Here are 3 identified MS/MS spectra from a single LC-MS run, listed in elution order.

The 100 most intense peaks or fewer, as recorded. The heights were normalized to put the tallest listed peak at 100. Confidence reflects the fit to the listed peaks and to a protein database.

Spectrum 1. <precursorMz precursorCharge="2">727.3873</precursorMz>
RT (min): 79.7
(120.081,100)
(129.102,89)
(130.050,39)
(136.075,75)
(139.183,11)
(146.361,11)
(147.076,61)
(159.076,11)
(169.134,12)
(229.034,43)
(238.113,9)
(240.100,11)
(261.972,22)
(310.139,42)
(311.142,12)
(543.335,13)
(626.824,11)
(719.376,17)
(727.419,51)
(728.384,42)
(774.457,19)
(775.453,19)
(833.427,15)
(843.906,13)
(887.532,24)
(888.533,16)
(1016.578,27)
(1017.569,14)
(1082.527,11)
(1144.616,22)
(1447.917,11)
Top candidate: KVAGYAALLEQYQ (confidence 0.90)
Identified fragments: 130.05 = y1-NH3+ | 136.08 = imm(Y) | 147.08 = y1+ | 310.14 = y2+ | 311.14 = y2+ isotope | 774.46 = b8+ | 887.53 = b9+ | 888.53 = b9+ isotope | 1016.58 = b10+

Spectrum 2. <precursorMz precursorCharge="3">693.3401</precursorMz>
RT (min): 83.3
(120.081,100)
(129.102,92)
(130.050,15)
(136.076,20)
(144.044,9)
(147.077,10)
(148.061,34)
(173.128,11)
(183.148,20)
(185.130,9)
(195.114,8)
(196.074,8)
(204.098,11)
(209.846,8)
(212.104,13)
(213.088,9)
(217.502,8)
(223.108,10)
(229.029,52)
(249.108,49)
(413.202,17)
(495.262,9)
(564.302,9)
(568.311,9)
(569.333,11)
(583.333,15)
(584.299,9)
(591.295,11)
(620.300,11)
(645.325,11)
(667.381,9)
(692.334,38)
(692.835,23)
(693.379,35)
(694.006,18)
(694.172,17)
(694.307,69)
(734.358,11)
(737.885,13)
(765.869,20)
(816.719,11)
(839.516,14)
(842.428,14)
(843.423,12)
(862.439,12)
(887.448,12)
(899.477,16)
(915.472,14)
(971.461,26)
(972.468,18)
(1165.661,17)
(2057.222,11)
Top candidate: KQFHETAEPISDFLSVTE (confidence 0.90)
Identified fragments: 120.08 = b2-H2O++ | 130.05 = y1-H2O+ | 148.06 = y1+ | 249.11 = y2+ | 413.20 = b7-NH3++ | 591.30 = b10++ | 765.87 = b13++ | 842.43 = b7+ | 915.47 = b16++ | 971.46 = b8+ | 972.47 = b8+ isotope

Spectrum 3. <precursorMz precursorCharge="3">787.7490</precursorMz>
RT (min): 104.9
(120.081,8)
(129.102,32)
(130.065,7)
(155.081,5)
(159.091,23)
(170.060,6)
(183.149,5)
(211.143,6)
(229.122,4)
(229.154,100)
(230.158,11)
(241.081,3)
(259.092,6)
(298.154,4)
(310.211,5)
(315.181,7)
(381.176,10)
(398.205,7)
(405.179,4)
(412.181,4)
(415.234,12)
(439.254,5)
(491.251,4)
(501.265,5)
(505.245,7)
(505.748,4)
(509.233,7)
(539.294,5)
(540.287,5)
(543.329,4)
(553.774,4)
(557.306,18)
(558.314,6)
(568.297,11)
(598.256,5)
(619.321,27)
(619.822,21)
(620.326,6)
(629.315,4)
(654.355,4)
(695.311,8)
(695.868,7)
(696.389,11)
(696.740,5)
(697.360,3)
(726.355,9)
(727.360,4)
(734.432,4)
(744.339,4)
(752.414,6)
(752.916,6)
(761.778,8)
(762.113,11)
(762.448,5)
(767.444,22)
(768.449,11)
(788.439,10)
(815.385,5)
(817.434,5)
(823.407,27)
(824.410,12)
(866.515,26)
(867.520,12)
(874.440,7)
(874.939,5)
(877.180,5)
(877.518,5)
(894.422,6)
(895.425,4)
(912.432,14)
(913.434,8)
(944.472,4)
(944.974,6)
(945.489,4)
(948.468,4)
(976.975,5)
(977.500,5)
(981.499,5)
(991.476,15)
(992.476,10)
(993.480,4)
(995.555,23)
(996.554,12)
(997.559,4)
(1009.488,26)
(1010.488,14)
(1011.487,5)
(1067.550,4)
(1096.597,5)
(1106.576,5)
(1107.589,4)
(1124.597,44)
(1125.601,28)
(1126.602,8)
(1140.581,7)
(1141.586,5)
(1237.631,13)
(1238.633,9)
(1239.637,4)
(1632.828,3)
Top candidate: KLWEPLVEEPPADQWKWPI (confidence 0.98)
Identified fragments: 159.09 = imm(W) | 211.14 = y2-H2O+ | 229.15 = y2+ | 230.16 = y2+ isotope | 241.08 = internal-EE-H2O | 259.09 = internal-EE | 310.21 = internal-PLV | 315.18 = internal-WK | 381.18 = internal-PPAD | 412.18 = internal-PADQ | 415.23 = y3+ | 439.25 = internal-EPLV | 509.23 = internal-PPADQ | 539.29 = b4-H2O+ | 540.29 = b4-NH3+ | 543.33 = y4+ | 557.31 = b4+ | 558.31 = b4+ isotope | 568.30 = internal-PLVEE | 619.32 = y10++ | 619.82 = y10++ isotope | 620.33 = y10++ 2nd isotope | 629.32 = internal-QWKW | 654.36 = b5+ | 695.31 = internal-PPADQW | 726.36 = internal-PADQWK | 727.36 = internal-PADQWK isotope | 767.44 = b6+ | 768.45 = b6+ isotope | 866.52 = b7+ | 867.52 = b7+ isotope | 995.56 = b8+ | 996.55 = b8+ isotope | 997.56 = b8+ 2nd isotope | 1096.60 = a9+ | 1124.60 = b9+ | 1125.60 = b9+ isotope | 1126.60 = b9+ 2nd isotope | 1140.58 = y9+ | 1141.59 = y9+ isotope | 1237.63 = y10+ | 1238.63 = y10+ isotope | 1239.64 = y10+ 2nd isotope | 1632.83 = b14+

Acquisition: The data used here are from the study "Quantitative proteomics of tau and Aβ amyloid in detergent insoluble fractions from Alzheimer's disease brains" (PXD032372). The sample was prepared from Homo sapiens. The sample: material: frontal cortex; clinical group: Alzheimer's disease. The peptides result from digestion with Lys-N. Tandem mass spectra were obtained on Orbitrap Eclipse by means of HCD fragmentation.